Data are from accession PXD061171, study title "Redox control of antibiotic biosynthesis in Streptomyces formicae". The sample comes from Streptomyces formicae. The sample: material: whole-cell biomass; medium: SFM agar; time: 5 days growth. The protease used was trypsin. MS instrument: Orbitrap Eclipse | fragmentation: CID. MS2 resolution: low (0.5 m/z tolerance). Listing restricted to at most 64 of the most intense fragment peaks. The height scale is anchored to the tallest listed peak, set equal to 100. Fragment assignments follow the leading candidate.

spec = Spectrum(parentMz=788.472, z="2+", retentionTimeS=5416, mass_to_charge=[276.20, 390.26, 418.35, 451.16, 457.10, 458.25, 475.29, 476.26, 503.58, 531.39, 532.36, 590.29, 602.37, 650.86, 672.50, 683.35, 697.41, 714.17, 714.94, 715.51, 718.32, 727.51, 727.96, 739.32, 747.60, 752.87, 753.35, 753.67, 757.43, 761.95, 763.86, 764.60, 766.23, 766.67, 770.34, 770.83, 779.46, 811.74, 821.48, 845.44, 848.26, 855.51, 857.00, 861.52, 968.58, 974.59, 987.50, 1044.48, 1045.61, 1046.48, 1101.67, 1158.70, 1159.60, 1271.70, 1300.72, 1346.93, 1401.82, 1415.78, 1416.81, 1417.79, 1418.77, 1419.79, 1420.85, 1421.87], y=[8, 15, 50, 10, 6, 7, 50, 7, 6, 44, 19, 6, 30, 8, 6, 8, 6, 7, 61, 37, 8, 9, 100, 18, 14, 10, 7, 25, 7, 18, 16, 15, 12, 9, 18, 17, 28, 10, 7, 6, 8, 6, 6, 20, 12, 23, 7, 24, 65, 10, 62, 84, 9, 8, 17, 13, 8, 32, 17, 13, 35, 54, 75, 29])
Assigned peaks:
- 1158.70: y11+
- 1045.61: y10+
- 1101.67: b8+
- 418.35: b1+
- 475.29: y4+
- 531.39: b2+
- 715.51: b4+
- 602.37: b3+
- 779.46: parent-H2O++
- 974.59: y9+
- 861.52: y8+
- 532.36: b2+ 13C
- 1300.72: b10+
- 390.26: a1+
- 968.58: b7-H2O+
- 1046.48: y10+ 13C
- 1159.60: y11+ 13C
- 1401.82: b11+
- 276.20: y2+
- 458.25: y4-NH3+
- 476.26: y4+ 13C
- 697.41: b4-H2O+
- 855.51: b6-H2O+
- 590.29: y5+
Candidate sequences:
#1 [+304.2071]-LLALASLDQATR: very high, 99%
Explained intensity: 45%
Bond coverage: 8 of 11
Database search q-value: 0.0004
Source protein: NACHT domain-containing protein (KY5_6371, A0A291QI41)
Measured neutral mass: 1574.929 Da